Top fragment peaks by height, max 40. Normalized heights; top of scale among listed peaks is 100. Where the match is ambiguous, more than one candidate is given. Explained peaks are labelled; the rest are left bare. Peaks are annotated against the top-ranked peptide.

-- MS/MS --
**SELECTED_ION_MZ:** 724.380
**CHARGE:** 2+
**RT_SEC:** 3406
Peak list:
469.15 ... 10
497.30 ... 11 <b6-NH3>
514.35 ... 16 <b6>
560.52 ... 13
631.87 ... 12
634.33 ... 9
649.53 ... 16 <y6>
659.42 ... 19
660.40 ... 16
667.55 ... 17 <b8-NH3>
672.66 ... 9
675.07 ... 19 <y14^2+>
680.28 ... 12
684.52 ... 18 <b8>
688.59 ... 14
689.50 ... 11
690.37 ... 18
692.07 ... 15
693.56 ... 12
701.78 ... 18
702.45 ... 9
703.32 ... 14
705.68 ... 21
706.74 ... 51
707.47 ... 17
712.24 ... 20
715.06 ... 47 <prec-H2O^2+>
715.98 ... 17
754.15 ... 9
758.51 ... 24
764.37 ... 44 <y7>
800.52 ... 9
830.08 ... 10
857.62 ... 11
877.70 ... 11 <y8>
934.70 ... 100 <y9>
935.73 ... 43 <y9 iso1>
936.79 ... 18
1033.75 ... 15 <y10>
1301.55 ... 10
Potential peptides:
1. VSGGNVGIDFNAIGK (almost certain)
PTMs: none | Molecular formula: C63H102N18O21 | Calculated monoisotopic mass: 1446.7467 Da | Intensity explained: 45% | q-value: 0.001 | Residues whose order the peaks leave open: S2-N5, F10-K15

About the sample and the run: The biological source of the sample is Clostridioides difficile 050-P50-2011. Recorded for this sample: material: cells (cytoplasmic proteome); genotype: wild type; treatment: high iron; dose: 15 µM iron; time: exponential growth phase; medium: Clostridium difficile minimal medium (CDMM). Peptides were generated by digestion with trypsin. Fragment spectra were generated by CID and measured on LTQ Orbitrap Elite. Fragment tolerance: 0.5 m/z.